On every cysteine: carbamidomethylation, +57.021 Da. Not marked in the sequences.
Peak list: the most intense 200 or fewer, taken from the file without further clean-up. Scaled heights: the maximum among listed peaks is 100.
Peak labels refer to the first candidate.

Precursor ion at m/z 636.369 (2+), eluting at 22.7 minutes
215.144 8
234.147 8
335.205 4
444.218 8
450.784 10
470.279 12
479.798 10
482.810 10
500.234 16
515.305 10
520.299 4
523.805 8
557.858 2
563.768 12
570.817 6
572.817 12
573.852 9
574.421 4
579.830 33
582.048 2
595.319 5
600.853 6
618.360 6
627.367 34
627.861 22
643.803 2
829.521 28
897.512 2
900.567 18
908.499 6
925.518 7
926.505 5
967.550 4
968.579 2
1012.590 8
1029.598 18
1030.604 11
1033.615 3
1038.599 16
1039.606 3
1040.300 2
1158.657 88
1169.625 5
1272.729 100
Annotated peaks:
| m/z | ion |
|---|---|
| 234.147 | y2 |
| 450.784 | y9 2+ |
| 500.234 | b5 |
| 515.305 | y10 2+ |
| 570.817 | y11-H2O 2+ |
| 579.830 | y11 2+ |
| 595.319 | b6-H2O |
| 627.367 | prec-H2O 2+ |
| 627.861 | prec-NH3 2+ |
| 829.521 | y8 |
| 900.567 | y9 |
| 967.550 | b9 |
| 1012.590 | y10-NH3 |
| 1029.598 | y10 |
| 1030.604 | y10 13C |
| 1038.599 | b10 |
| 1039.606 | b10 13C |
| 1158.657 | y11 |
What it could be:
1. LEEAGLRVVASK	very high
Mods: none; Chemical formula: C55H98N16O18; Calculated monoisotopic mass: 1270.7245 Da; Backbone bonds with an ion: 7 of 11; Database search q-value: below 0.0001; Protein: Nucleoside diphosphate kinase (ndk, Q57E46); Protein positions: 27-38; Observed mass: 1270.723 Da; Order not fixed by the main ion series: L6-V9, S11-K12

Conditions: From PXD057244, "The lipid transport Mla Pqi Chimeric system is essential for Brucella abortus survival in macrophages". Biological source: Brucella abortus. Cells lysed with DDM buffer and sonicated; avidin blocking; MpcA-StrepTag affinity purification on MagStrep XT beads; FASP tryptic digestion; LC-MS/MS on a timsTOF Pro. Conditions of this sample: material: cell lysate; extract: Strep-tag affinity pull-down of MpcA (MagStrep XT beads). Digestion was done with trypsin. The spectra were recorded on timsTOF Pro.